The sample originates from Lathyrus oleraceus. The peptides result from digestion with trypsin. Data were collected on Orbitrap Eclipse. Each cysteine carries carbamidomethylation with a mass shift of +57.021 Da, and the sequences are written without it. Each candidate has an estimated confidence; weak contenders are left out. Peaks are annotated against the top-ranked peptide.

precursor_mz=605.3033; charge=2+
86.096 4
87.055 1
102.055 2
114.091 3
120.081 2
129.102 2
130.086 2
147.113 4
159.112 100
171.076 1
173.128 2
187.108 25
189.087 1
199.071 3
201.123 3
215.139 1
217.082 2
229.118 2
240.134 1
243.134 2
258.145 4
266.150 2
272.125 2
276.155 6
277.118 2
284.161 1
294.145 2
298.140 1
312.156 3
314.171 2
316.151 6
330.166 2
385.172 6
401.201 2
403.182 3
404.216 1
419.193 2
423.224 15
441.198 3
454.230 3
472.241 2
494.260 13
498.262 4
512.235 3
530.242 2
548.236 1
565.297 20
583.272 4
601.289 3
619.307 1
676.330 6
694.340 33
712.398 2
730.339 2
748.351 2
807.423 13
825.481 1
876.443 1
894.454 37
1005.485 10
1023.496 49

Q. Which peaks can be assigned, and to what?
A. y1 147.113, y2 276.155, y3 423.224, y4 494.260, y5 565.297, y6 694.340, y7 807.423, y7^2 404.216, y8 894.454, y9 1023.496, b2 187.108, b3 316.151, b4 403.182, y1-H2O 129.102, y1-NH3 130.086, y2-H2O 258.145, y6-H2O 676.330, y8-H2O 876.443, y9-H2O 1005.485, b3-H2O 298.140, b4-H2O 385.172, a2 159.112, int. SI-CO 173.128, int. ES-CO 189.087, int. ES-H2O 199.071, int. SI 201.123, int. IE-CO 215.139, int. ES 217.082, int. VE 229.118, int. IE 243.134, int. EAA 272.125, int. FE 277.118, int. ESI-H2O 312.156, int. IEA 314.171, int. ESI 330.166, int. SIEA 401.201, int. EAAF 419.193, imm(L/I) 86.096, imm(E) 102.055, imm(F) 120.081

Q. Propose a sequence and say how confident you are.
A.
1) SVESIEAAFEK | almost certain